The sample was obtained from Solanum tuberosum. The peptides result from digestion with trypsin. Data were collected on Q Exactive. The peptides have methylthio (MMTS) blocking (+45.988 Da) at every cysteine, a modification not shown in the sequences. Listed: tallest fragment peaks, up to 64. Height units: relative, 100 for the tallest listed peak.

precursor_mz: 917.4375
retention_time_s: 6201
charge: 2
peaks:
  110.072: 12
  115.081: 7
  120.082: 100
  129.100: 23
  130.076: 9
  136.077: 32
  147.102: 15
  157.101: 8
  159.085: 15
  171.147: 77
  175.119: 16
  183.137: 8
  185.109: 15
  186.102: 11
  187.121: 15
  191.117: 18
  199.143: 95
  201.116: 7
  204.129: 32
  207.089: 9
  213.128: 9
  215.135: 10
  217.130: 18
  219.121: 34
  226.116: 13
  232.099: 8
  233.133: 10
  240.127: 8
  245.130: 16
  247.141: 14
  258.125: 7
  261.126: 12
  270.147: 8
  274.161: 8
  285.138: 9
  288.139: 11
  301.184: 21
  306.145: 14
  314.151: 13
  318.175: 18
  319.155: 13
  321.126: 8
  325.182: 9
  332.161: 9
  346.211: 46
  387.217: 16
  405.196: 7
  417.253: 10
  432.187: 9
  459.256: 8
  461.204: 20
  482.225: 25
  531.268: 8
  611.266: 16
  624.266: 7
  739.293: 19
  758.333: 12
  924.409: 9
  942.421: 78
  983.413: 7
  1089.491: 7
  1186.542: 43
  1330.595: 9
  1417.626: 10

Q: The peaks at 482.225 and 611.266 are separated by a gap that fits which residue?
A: The observed gap, 129.041, agrees with the residue mass of glutamate (E), 129.043.

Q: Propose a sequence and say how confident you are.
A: VVFASGSPFPSFEYDGK, 99%

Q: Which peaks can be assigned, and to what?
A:
482.23: y_4
611.27: y_5
758.33: y_6
942.42: y_8
1089.49: y_9
1186.54: y_10
1330.60: y_12
1417.63: y_13
199.14: b_2
346.21: b_3
417.25: b_4
924.41: y_8-18
171.15: a_2
245.13: int PF
306.15: int FAS
314.15: int SPF-18
332.16: int SPF
461.20: int PSFE
624.27: int PSFEY
739.29: int PSFEYD
120.08: imm F
136.08: imm Y